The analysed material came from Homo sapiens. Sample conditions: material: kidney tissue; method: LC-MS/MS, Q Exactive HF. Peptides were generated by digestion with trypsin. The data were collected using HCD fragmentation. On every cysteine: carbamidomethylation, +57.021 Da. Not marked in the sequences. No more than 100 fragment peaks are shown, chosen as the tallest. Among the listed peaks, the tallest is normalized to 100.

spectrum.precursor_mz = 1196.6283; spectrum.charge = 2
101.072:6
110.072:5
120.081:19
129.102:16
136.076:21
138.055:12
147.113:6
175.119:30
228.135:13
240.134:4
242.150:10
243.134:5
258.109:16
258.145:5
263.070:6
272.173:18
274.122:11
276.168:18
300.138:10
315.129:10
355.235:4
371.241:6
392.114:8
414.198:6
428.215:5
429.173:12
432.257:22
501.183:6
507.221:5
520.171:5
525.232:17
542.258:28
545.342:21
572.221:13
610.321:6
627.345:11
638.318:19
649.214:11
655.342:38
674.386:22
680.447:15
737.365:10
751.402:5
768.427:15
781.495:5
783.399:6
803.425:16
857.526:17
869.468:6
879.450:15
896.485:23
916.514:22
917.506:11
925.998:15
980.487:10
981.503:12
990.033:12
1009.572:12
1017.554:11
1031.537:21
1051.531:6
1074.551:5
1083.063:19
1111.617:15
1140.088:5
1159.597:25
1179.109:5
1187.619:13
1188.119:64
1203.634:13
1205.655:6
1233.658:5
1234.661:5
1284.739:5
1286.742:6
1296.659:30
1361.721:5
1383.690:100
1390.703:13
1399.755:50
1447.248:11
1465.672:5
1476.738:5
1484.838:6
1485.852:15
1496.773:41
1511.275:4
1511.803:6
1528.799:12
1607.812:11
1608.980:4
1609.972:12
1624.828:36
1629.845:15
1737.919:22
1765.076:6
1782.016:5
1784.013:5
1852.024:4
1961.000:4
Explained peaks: 175.119 is y1, 276.168 is y2, 432.257 is y4, 545.342 is y5, 674.386 is y6, 803.425 is y7, 916.514 is y8, 1031.537 is y9, 1159.597 is y10, 1296.659 is y11, 1383.690 is y12, 1496.773 is y13, 1624.828 is y14, 1737.919 is y15, 869.468 is y15++, 925.998 is y16++, 990.033 is y17++, 1083.063 is y19++, 1140.088 is y20++, 228.135 is b2, 414.198 is b4, 542.258 is b5, 655.342 is b6, 768.427 is b7, 896.485 is b8, 1009.572 is b9, 1233.658 is b11, 1361.721 is b12, 1476.738 is b13, 1961.000 is b17, 1607.812 is y14-NH3, 1074.551 is y19-NH3++, 525.232 is b5-NH3, 638.318 is b6-NH3, 751.402 is b7-NH3, 879.450 is b8-NH3, 627.345 is a6, 1187.619 is precursor-H2O++, 1188.119 is precursor-NH3++, 240.134 is int(GVT-H2O), 242.150 is int(QL), 243.134 is int(LE), 258.109 is int(EQ), 258.145 is int(GVT), 315.129 is int(GEQ), 355.235 is int(QLL), 428.215 is int(GEQL), 429.173 is int(NGEQ), 101.072 is imm Q, 110.072 is imm H, 1234.661 is b11 13C
Top candidate: INGEQLLQISHQDLEELGVTR
Assignment confidence: firm, 99%
Other contenders: none
Theoretical neutral mass: 2391.2394 Da | Error: +1.1 ppm | Stretches of unproven order: G3-E4, G18-V19